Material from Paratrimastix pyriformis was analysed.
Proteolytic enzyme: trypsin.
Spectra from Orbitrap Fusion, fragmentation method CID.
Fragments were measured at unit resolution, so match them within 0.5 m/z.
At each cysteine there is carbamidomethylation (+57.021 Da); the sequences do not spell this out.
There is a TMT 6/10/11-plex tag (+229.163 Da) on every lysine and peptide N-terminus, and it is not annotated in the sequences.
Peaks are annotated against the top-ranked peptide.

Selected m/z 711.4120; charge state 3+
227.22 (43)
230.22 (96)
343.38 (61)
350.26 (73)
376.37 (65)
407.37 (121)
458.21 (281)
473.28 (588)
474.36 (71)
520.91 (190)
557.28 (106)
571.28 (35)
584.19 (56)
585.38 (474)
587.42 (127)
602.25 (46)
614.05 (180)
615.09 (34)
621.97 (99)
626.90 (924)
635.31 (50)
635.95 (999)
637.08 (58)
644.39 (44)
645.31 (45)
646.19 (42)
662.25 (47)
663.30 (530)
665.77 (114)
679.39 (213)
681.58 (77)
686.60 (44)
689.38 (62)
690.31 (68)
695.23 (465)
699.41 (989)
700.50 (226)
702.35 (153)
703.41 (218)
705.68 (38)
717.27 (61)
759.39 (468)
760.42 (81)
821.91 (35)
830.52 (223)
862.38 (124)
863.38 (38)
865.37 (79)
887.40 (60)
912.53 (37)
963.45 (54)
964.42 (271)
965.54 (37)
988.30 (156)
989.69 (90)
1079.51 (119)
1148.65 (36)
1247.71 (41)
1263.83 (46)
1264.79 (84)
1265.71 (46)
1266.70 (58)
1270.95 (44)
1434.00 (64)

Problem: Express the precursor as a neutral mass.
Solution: Neutral mass = 3 × (m/z − 1.00728) = 2131.214 Da.

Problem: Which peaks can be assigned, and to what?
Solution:
- b7^2, 635.95
- y4, 699.41
- b7-H2O^2, 626.90
- y2, 473.28
- b6^2, 585.38
- y4+i, 700.50
- b10^2, 830.52
- b5^2, 520.91
- b1, 587.42
- y5, 862.38
- b3^2, 407.37
- y4^2, 350.26
- y2+i, 474.36
- y1, 376.37
- y6, 963.45
- y5+i, 863.38
- b4, 912.53

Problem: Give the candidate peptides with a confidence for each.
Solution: KPEVQETYPEPK
How sure: 99%
Lower-ranked matches: nothing close

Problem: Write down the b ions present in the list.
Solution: b1, b3, b4, b5, b6, b7 and b10.

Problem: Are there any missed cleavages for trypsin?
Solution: No missed cleavages.

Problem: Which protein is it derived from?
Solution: NAD(P) transhydrogenase, mitochondrial (PAPYR_8461, B0F474), residues 523 to 534.